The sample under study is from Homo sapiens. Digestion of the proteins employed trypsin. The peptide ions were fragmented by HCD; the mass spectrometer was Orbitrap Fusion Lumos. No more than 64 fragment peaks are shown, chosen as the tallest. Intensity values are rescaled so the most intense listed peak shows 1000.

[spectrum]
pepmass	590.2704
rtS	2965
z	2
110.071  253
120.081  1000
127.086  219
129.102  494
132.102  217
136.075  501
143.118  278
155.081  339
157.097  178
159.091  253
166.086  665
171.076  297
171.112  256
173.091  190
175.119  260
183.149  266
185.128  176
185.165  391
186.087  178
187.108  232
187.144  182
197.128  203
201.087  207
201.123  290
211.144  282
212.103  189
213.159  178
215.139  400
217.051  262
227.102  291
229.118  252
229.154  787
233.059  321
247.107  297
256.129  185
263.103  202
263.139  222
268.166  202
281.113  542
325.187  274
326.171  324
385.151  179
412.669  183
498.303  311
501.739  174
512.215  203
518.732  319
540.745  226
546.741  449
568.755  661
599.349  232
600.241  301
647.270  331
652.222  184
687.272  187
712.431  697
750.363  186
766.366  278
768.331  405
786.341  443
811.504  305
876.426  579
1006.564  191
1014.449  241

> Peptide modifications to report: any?
No, none.

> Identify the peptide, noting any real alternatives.
1. AEDHFSVIDF (99%)

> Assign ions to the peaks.
110.071 immonium H, 120.081 immonium F, 166.086 y1, 173.091 a2, 201.087 b2, 263.103 y2-H2O, 281.113 y2, 600.241 b5, 687.272 b6, 768.331 b7-H2O, 786.341 b7, 1014.449 b9

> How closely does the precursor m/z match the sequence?
The theoretical m/z is 590.2695, which gives an error of +1.6 ppm.

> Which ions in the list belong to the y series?
y1 and y2.

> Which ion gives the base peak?
m/z 120.081 is assigned as immonium F, that is, the immonium ion of phenylalanine.